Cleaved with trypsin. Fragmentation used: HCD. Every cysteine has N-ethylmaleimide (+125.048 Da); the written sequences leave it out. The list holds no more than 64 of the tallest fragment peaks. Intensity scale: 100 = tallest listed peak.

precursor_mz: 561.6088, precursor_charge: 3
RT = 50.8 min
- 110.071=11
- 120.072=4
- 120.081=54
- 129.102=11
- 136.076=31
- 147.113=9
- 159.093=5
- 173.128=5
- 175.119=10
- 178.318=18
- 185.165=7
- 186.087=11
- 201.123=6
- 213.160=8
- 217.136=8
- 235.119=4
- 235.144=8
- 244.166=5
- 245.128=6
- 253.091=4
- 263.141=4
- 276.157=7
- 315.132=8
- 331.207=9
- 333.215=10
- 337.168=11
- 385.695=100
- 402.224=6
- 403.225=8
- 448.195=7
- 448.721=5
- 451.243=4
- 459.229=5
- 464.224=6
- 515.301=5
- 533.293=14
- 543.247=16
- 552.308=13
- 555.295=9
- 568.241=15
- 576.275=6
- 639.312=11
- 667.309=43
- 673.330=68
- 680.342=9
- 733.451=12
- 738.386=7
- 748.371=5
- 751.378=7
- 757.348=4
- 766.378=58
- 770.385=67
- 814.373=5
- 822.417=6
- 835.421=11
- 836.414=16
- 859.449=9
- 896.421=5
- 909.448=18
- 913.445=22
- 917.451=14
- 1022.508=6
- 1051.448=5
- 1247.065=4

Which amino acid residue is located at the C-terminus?
R = arginine.

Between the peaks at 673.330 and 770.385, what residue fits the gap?
gap=97.055; residue=proline (P); residue mass=97.053

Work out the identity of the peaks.
175.119 → y1
245.128 → y4^2
576.275 → y5
673.330 → y6
337.168 → y6^2
770.385 → y7
385.695 → y7^2
917.451 → y8
459.229 → y8^2
253.091 → b2
568.241 → b5
667.309 → b6
766.378 → b7
913.445 → b8
748.371 → b7-H2O
639.312 → a6
738.386 → a7
186.087 → internal QG
315.132 → internal EQG
110.071 → imm. H
120.081 → imm. F

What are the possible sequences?
* DHSVEVVFPPSEQGR (confidence 0.99)

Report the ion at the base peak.
The peak at m/z 385.695 comes from y7^2, that is, the last 7 residues (PPSEQGR), charge 2+.

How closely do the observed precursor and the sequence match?
The computed m/z is 561.6093; the error is therefore -0.8 ppm.

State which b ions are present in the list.
b2, b5, b6, b7 and b8.